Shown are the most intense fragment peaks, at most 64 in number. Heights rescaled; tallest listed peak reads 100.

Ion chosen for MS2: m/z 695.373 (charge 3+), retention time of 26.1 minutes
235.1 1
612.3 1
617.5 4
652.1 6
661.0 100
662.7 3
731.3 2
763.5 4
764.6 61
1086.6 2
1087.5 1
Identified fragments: 731.3 y6, 1086.6 y9 +NQI, 661.0 y11 2+ +PH, 764.6 b4, 652.1 y11-H2O 2+, 1087.5 y9 isotope
Proposed peptides:
1. [+304.2054]-LC[+57.0215]ADPHNQIWIISGR | highly likely, 90%
Monoisotopic mass: 2083.0940 Da; Backbone bonds with an ion: 3 of 14; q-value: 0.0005; Residues whose order the peaks leave open: L1-D4, P5-H6, N7-I9, W10-R15

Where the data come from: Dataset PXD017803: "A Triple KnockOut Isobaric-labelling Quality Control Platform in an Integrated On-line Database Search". Species sampled: Saccharomyces cerevisiae. Enzyme used for proteolysis: trypsin. Dissociation method: CID. Fragments were measured at unit resolution, so match them within 0.5 m/z.